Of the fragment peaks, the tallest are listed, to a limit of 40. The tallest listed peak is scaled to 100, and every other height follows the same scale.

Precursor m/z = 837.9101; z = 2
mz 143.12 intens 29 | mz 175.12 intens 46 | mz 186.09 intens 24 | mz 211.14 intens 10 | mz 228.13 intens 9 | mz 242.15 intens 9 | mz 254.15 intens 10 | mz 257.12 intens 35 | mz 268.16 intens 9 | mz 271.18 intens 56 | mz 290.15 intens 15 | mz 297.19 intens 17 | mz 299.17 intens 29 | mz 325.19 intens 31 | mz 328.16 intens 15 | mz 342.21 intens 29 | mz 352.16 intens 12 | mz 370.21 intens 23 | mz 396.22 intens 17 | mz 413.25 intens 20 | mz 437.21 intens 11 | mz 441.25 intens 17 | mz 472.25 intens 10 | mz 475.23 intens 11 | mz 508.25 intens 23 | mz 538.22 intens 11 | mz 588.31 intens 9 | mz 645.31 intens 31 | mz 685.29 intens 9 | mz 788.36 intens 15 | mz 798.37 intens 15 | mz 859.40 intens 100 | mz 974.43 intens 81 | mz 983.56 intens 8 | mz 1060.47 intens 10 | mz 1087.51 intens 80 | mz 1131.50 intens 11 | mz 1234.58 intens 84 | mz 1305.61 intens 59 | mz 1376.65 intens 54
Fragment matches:
175.12	y1
186.09	b3
228.13	int GGI
242.15	int GIA
271.18	a4
290.15	y2
299.17	b4
342.21	a5
352.16	int AE(me)H
370.21	b5
413.25	a6
437.21	y3
441.25	b6
508.25	y4
588.31	b7
645.31	y5
788.36	y6
859.40	y7
974.43	y8
1087.51	y9
1234.58	y10
1305.61	y11
1376.65	y12
ID: AGGIAAFIDAE(me)HAFDR 0.90
Mods: methylation on E11 | Precursor mass error: -6.3 ppm | Explained intensity: 77% | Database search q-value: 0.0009 | Protein match: Protein RecA (recA, A5FLA2) | Species: Flavobacterium johnsoniae | Measured neutral mass: 1673.806 Da | Order taken from the database: A1-G3

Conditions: Taxon: Flavobacterium johnsoniae UW101. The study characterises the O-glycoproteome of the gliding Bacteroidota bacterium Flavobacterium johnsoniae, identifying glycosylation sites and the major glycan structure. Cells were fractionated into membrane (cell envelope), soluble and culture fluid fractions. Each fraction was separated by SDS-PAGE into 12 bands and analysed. The sample: strain: UW101; material: soluble fraction; extract: SDS-PAGE gel bands, trypsin digest. Enzyme: trypsin. The peptides were measured on Orbitrap Fusion Lumos.